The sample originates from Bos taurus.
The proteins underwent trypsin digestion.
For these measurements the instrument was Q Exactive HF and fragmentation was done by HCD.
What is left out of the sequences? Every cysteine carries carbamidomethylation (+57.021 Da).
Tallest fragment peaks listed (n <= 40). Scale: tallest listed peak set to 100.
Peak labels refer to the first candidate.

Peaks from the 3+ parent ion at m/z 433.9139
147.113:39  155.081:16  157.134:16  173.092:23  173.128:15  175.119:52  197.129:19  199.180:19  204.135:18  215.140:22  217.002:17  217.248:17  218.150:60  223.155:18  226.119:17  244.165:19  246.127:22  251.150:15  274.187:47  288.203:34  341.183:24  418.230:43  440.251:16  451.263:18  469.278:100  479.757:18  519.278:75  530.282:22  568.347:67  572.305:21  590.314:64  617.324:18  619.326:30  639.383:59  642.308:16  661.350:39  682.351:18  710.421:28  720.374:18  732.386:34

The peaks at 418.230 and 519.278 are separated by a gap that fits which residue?
The match is threonine (T): gap 101.048, residue mass 101.048.

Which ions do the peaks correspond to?
147.113: y1+ +K
218.150: y2+ +A
418.230: y4+ +AE
519.278: y5+ +T
590.314: y6+ +A
661.350: y7+ +A
732.386: y8+ +A
469.278: b5+
568.347: b6+ +V
639.383: b7+ +A
710.421: b8+ +A
572.305: y6-H2O+
451.263: b5-H2O+
155.081: internal PG
173.092: internal AT
341.183: internal PGSV
440.251: internal PGSVV

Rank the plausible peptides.
KPGSVVAAATAEAK (prob. 0.99)

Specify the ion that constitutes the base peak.
Peak m/z 469.278 -> b5+: the first 5 residues (KPGSV), charge 1+.

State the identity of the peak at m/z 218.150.
The peak at m/z 218.150 comes from y2+, that is, the last 2 residues (AK), charge 1+.